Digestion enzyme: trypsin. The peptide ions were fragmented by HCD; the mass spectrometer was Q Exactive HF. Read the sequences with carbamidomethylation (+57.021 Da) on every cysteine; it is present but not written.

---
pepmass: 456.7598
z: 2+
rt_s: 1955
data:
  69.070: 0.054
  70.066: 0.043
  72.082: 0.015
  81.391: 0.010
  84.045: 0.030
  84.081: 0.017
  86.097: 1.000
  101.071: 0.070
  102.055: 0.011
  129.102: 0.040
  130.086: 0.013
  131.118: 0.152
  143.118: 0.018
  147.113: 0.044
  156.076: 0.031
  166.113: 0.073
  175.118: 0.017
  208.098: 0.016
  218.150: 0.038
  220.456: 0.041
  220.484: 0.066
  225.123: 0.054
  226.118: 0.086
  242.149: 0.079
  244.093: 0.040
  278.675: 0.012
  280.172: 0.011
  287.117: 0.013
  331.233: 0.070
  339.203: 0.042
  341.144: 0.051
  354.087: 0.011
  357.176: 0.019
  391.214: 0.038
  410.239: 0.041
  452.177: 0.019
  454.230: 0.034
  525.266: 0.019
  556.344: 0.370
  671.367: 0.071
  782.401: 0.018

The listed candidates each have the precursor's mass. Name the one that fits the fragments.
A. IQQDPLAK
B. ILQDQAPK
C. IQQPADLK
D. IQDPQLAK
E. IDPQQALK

Choose D, IQDPQLAK.

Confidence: confident
Assignments: 70.066 -> immonium P; 84.045 -> immonium Q-NH3; 84.081 -> immonium K-NH3; 86.097 -> immonium L/I; 101.071 -> immonium Q; 129.102 -> y1-H2O; 130.086 -> y1-NH3; 147.113 -> y1; 218.150 -> y2; 225.123 -> b2-NH3; 226.118 -> int(PQ); 242.149 -> b2; 244.093 -> int(QD); 278.675 -> y5^2; 331.233 -> y3; 339.203 -> int(PQL); 341.144 -> int(QDP); 357.176 -> b3; 391.214 -> y7-H2O^2; 410.239 -> int(PQLA); 454.230 -> b4; 556.344 -> y5; 671.367 -> y6; 782.401 -> y7-NH3